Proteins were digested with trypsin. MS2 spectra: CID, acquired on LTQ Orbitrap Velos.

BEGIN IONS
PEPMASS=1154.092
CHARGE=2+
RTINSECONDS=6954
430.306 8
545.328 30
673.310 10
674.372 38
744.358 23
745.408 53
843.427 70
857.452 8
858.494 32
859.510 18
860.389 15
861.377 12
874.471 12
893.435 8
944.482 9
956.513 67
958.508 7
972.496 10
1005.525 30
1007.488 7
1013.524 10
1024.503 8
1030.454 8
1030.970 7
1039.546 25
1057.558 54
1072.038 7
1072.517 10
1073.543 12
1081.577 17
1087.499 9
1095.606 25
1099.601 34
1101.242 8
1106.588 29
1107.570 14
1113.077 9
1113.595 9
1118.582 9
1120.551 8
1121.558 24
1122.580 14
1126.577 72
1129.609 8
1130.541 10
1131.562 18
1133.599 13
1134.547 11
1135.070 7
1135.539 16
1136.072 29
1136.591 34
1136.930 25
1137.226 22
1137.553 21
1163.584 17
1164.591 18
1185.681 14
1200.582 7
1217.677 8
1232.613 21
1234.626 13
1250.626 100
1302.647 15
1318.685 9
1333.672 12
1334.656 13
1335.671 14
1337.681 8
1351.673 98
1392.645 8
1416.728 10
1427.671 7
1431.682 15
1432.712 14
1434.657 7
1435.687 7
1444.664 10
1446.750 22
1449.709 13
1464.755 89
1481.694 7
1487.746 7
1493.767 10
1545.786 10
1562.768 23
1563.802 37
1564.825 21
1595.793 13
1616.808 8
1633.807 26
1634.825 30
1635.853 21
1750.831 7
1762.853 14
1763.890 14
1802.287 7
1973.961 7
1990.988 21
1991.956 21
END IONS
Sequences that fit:
1) AMLEDIAVLTSGTM[Oxidation]IAEDLGLK | 99%
Formula: C99H171N23O35S2 | Calculated monoisotopic mass: 2306.1749 Da
Peak annotations: 430.306 [y4], 545.328 [y5], 674.372 [y6], 745.408 [y7], 858.494 [y8], 1005.525 [y9], 1106.588 [y10], 1163.584 [y11], 1250.626 [y12], 1351.673 [y13], 1464.755 [y14], 1563.802 [y15], 874.471 [y17 2+], 1118.582 [y21 2+], 673.310 [b6], 744.358 [b7], 843.427 [b8], 956.513 [b9], 1057.558 [b10], 1302.647 [b13], 1449.709 [b14], 1562.768 [b15], 1633.807 [b16], 1762.853 [b17], 1990.988 [b19], 1099.601 [y11-CH4SO], 1232.613 [y12-H2O], 1333.672 [y13-H2O], 1334.656 [y13-NH3], 1446.750 [y14-H2O], 1039.546 [b10-H2O], 1126.577 [b11-H2O], 1431.682 [b14-H2O], 1164.591 [y11 isotope]